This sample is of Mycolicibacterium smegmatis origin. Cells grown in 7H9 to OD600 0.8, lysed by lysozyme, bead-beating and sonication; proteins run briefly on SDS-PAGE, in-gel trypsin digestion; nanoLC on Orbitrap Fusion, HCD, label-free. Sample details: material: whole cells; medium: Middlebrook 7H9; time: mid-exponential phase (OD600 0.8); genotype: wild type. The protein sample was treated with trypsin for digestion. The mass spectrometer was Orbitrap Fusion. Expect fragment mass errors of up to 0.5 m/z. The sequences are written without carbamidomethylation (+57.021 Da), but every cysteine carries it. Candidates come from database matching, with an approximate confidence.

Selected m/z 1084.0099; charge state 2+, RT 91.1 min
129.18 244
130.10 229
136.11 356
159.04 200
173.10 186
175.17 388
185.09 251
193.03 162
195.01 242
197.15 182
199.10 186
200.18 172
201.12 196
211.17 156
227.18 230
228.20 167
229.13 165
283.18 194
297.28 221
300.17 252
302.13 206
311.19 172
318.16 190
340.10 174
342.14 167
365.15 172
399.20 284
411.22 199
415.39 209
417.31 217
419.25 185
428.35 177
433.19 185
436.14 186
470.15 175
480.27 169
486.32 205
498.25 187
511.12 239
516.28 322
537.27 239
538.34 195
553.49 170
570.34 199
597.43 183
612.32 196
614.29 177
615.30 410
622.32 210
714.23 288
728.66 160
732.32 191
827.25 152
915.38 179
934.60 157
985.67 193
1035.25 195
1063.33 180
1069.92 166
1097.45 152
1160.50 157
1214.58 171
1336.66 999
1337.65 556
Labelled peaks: 175.17 (y_1), 436.14 (y_4), 622.32 (y_5), 1336.66 (y_11), 201.12 (b_2), 417.31 (b_4), 732.32 (b_7), 419.25 (y_4-NH3), 399.20 (b_4-H2O), 615.30 (b_6-H2O), 714.23 (b_7-H2O), 173.10 (a_2), 159.04 (Imm-W), 1337.65 (y_11 iso1)
Putative IDs:
1. VTDTDTVVPEQSCLWGFGR | 90%
Explained intensity: 31%
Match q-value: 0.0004
From protein: Polyketide synthase (pks, Q3L885)
Organism: Mycolicibacterium smegmatis
Neutral mass: 2166.005 Da